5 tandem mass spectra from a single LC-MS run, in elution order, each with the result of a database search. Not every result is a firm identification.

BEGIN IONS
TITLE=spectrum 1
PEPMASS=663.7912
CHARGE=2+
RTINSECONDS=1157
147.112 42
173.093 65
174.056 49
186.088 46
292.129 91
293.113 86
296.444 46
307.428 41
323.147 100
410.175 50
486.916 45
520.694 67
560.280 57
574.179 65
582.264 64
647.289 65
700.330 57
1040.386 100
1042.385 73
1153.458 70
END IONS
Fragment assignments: nothing assigned
Shortlist: not identified
Measured neutral mass: 1325.568 Da

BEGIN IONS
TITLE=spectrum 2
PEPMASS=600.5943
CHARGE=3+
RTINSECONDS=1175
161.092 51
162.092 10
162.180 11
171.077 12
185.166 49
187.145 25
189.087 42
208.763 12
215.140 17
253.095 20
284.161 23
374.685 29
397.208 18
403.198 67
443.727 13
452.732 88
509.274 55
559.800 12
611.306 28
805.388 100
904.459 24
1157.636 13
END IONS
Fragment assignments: nothing assigned
Shortlist: not identified
Measured neutral mass: 1798.761 Da

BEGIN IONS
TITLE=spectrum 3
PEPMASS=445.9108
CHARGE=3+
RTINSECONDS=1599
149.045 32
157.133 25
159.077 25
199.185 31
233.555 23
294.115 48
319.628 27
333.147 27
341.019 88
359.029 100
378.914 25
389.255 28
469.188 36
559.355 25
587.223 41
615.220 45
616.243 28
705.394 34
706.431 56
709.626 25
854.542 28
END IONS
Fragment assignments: nothing assigned
Shortlist: no confident match
Measured neutral mass: 1334.711 Da

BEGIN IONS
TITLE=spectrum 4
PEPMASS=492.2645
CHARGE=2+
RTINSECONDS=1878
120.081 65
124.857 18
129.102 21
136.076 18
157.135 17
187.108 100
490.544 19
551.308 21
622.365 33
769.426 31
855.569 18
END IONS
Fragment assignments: 551.308 -> y5 | 622.365 -> y6 | 769.426 -> y7 | 129.102 -> y1-H2O | 187.108 -> a2 | 120.081 -> imm(F)
Shortlist:
* DVFAGFVTK | very likely, 85%
PTMs: none | Error: +2.1 ppm | Measured neutral mass: 982.514 Da

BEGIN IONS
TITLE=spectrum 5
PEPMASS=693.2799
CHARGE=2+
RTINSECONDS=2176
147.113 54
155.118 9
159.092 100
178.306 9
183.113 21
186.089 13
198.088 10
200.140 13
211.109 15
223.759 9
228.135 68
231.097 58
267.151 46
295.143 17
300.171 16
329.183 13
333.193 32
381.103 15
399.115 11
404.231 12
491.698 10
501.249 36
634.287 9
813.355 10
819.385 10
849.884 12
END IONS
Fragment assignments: nothing assigned
Shortlist: not identified
Measured neutral mass: 1384.545 Da

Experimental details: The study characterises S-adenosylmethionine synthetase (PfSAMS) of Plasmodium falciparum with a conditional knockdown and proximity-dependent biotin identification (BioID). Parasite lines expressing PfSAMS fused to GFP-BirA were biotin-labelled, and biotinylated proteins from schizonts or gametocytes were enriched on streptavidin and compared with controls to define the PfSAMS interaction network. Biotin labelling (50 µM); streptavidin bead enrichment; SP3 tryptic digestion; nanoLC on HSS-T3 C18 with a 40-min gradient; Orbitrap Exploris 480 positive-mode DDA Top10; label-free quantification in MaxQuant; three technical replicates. Conditions of this sample: organism: Plasmodium falciparum; strain: NF54; extract: streptavidin pull-down of biotinylated proteins; method: nanoLC-MS/MS Orbitrap Exploris 480 DDA positive mode. The protease used was trypsin. Fragmentation used: HCD.